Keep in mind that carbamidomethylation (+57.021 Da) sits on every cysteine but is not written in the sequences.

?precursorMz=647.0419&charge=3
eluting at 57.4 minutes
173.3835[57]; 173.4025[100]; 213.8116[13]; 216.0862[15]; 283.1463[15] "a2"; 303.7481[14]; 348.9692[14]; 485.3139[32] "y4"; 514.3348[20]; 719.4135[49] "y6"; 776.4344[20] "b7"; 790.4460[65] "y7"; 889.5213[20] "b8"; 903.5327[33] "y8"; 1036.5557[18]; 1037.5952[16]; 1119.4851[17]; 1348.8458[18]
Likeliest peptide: YFAIIPALFLAAYPQLK (confidence 0.90)
Mods: none | Formula: C99H147N19O21 | Precursor error: +1.0 ppm | Share of listed intensity explained: 44% | Backbone bonds with an ion: 6 of 16 | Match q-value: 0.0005 | Protein: Potassium-transporting ATPase ATP-binding subunit (kdpB2, A0A0D8FT20) | Order not shown by the fragments: Y1-A7, A12-Y13, P14-K17

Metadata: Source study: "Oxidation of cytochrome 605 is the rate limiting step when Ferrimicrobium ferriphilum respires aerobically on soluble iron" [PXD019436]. The specimen is from Ferrimicrobium acidiphilum DSM 19497. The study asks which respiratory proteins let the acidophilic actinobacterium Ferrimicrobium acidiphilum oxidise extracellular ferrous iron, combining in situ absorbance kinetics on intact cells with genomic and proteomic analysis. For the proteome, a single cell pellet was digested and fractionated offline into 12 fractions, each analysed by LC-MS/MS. Protease: trypsin. How were the spectra acquired? On Orbitrap Fusion, using HCD.